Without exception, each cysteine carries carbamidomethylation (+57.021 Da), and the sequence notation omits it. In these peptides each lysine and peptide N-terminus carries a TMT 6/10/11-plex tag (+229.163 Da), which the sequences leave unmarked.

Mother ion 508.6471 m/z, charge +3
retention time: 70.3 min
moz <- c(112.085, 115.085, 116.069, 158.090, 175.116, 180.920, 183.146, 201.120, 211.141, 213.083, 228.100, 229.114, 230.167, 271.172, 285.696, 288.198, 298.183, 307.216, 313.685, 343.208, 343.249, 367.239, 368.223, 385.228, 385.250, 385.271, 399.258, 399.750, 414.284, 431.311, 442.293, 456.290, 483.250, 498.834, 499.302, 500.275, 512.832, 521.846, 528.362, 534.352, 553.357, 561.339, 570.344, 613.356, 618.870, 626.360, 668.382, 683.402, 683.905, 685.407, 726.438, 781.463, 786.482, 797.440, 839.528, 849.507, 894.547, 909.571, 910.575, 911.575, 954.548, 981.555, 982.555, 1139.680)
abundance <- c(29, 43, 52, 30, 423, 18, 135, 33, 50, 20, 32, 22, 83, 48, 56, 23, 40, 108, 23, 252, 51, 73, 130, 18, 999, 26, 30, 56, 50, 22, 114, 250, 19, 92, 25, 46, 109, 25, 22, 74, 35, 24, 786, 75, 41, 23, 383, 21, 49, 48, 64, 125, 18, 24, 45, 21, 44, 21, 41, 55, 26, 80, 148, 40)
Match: LARDILIDPIR, 0.99
Mods: only the fixed ones
Formula: C66[13C]4H123N18[15N]O18
Calculated mass: 1522.9398 Da
Precursor error: -13.3 ppm
Explained intensity: 80%
Cleavages seen: 10 of 10
Protein: ATP-dependent RNA helicase DDX42 (Ddx42, Q810A7)
Location: 448-458
Neutral mass: 1522.919 Da
Peak assignments: 112.09 immonium R-NH3, 158.09 y1-NH3, 175.12 y1, 183.15 internal-PI-CO, 201.12 internal-DI-CO, 211.14 internal-PI, 213.08 internal-DP, 229.11 internal-DI, 230.17 intact tag, 271.17 y2-NH3, 285.70 b3^2, 288.20 y2, 343.21 b4^2, 343.25 b1, 367.24 y3-H2O, 368.22 y3-NH3, 385.25 y3, 399.75 b5^2, 414.28 b2, 456.29 b6^2, 483.25 y4-NH3, 500.28 y4, 512.83 b7^2, 553.36 b3-NH3, 561.34 b8-H2O^2, 570.34 b8^2, 613.36 y5, 618.87 b9^2, 668.38 b4-NH3, 685.41 b4, 726.44 y6, 781.46 b5-NH3, 839.53 y7, 894.55 b6-NH3, 911.58 b6, 954.55 y8, 1139.68 b8

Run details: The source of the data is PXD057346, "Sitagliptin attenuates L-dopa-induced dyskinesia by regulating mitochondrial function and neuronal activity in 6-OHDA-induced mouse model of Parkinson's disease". The sample was obtained from Mus musculus. Proteins were proteolysed with trypsin. Measured on Orbitrap Exploris 240 (HCD).